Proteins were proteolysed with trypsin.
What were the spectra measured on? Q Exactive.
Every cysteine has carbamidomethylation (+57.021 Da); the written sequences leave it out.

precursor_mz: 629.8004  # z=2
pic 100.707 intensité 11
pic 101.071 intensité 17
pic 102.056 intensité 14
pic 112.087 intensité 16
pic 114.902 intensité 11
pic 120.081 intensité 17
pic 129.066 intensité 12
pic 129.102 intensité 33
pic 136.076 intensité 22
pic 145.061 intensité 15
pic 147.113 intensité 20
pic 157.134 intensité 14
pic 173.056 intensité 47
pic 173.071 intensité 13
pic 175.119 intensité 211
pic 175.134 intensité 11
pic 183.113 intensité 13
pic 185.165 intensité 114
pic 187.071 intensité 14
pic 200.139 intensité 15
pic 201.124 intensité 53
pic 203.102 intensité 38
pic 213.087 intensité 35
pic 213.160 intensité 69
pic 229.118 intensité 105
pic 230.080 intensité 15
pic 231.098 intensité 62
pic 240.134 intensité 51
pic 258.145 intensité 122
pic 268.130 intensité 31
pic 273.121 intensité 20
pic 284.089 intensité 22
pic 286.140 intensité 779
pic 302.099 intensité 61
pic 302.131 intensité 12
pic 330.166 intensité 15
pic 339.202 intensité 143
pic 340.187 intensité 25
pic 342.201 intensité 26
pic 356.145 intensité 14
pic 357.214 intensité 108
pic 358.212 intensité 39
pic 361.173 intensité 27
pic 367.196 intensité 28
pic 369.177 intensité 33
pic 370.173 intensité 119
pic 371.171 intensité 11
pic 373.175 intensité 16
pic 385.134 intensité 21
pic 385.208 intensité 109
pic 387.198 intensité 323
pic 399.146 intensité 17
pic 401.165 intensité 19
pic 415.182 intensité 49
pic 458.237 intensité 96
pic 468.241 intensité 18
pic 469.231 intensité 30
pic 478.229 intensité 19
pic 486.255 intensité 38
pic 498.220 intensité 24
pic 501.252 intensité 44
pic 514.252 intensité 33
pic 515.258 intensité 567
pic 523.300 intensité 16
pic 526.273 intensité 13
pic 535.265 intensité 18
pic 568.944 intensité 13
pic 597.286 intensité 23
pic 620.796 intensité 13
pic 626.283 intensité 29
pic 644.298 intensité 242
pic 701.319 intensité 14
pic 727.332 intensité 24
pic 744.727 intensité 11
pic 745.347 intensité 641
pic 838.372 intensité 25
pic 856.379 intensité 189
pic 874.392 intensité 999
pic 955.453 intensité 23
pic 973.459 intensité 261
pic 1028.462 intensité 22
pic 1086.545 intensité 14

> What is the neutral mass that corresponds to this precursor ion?
The calculation (m/z − 1.00728) × 2 returns 1257.586 Da.

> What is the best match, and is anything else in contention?
* GDLVETEGAPDR [almost certain]

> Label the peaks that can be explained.
- internal-GA-CO, 101.071
- imm. E, 102.056
- imm. R-NH3, 112.087
- internal-GA, 129.066
- a2, 145.061
- b2, 173.056
- y1, 175.119
- internal-LV-CO, 185.165
- internal-EG, 187.071
- internal-DL-CO, 201.124
- internal-ET-CO, 203.102
- internal-PD, 213.087
- internal-LV, 213.160
- internal-DL, 229.118
- internal-ET, 231.098
- a3, 258.145
- b3-H2O, 268.130
- y2-NH3, 273.121
- b3, 286.140
- internal-VET, 330.166
- internal-LVE, 342.201
- a4, 357.214
- b4-H2O, 367.196
- y3-NH3, 370.173
- y7++, 373.175
- b4, 385.208
- y3, 387.198
- y4, 458.237
- y9-H2O++, 478.229
- a5, 486.255
- b5, 514.252
- y5, 515.258
- y10-NH3++, 535.265
- b6-H2O, 597.286
- p-H2O++, 620.796
- y6-H2O, 626.283
- y6, 644.298
- y7-H2O, 727.332
- y7, 745.347
- y8-H2O, 856.379
- y8, 874.392
- y9-H2O, 955.453
- y9, 973.459
- y10, 1086.545

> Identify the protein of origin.
6-carboxy-5,6,7,8-tetrahydropterin synthase (queD, A0AAW9CZI0, Burkholderia thailandensis), residues 38 to 49.

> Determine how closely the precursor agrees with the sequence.
By calculation the m/z is 629.7991, which means an error of +2.0 ppm.

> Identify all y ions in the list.
y1, y3, y4, y5, y6, y7, y8, y9 and y10.

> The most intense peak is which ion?
What appears at m/z 874.392 is y8, namely the last 8 residues (ETEGAPDR), charge 1+.